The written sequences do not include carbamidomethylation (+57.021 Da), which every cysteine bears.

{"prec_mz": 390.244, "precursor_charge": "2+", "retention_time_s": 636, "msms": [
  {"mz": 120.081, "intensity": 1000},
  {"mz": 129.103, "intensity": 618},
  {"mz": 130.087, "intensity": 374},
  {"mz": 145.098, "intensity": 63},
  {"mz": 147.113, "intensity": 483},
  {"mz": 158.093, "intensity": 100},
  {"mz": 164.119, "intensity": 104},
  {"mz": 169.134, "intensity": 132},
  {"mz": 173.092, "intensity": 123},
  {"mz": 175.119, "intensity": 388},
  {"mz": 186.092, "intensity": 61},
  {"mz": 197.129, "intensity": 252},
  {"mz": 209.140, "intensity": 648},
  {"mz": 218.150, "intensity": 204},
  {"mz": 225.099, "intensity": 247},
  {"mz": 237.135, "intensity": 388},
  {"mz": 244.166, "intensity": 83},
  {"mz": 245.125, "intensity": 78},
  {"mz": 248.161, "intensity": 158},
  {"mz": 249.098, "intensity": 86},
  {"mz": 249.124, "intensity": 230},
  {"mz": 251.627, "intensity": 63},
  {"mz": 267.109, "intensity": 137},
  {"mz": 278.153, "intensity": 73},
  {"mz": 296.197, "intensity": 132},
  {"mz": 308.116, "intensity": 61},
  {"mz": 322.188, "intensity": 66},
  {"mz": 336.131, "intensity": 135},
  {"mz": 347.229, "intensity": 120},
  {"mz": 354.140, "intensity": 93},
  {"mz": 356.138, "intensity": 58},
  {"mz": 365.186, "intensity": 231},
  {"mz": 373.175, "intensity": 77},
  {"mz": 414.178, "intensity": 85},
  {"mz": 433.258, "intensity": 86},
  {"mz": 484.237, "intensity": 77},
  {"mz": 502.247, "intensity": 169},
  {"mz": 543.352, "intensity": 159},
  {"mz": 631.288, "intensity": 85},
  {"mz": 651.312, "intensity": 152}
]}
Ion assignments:
147.113 → y1 +K
248.161 → y2 +T
347.229 → y3 +V
543.352 → y5 +PV
237.135 → b2 +HV
433.258 → b4 +PV
129.103 → y1-H2O
130.087 → y1-NH3
209.140 → a2
296.197 → internal VPV
ID: HVPVVTK (prob. 0.99)
Modified residues: none
Elemental formula: C36H62N10O9
Matched intensity: 40%
Observed mass: 778.473 Da

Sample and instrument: organism=Moorella thermoacetica ATCC 39073. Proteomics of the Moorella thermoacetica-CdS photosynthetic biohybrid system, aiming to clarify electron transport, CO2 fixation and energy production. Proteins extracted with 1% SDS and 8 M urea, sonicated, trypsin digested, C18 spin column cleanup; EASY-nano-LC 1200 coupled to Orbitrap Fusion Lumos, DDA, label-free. The sample: strain: ATCC 39073. Proteolysis was carried out with trypsin. Fragmentation: HCD; instrument: Orbitrap Fusion Lumos.